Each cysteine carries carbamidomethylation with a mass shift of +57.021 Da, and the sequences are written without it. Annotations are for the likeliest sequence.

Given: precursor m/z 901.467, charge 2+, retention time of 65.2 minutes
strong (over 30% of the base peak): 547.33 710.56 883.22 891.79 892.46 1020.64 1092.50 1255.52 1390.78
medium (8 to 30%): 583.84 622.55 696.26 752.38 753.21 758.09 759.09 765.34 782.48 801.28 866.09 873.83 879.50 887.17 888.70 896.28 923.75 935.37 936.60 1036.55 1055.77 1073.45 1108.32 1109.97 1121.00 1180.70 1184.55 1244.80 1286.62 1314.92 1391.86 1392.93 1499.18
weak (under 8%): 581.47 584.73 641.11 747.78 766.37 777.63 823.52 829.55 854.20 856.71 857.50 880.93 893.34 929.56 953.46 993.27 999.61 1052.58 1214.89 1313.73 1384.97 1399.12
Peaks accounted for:
547.33 → y5
710.56 → y6 +Y
1020.64 → y8 +FY
752.38 → y13^2
782.48 → b8
929.56 → b9 +F
1092.50 → b10 +Y
1255.52 → b11 +Y
765.34 → b8-17
892.46 → p-18^2
766.37 → b8-17 13C
Likeliest peptide: NALAEALVFYYPFAGR
Probability: 0.90
Other possibilities: none found
Modifications: none
Chemical formula: C87H124N20O22
Intensity explained: 34%
Cleavages seen: 5 of 15
Neutral mass: 1800.919 Da
Stretches of unproven order: N1-L3, A4-V8, P12-R16

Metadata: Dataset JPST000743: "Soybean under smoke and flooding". Recorded for this sample: organism: Glycine max. Digestion: trypsin. Instrument = LTQ Orbitrap. Fragment tolerance: 0.5 m/z.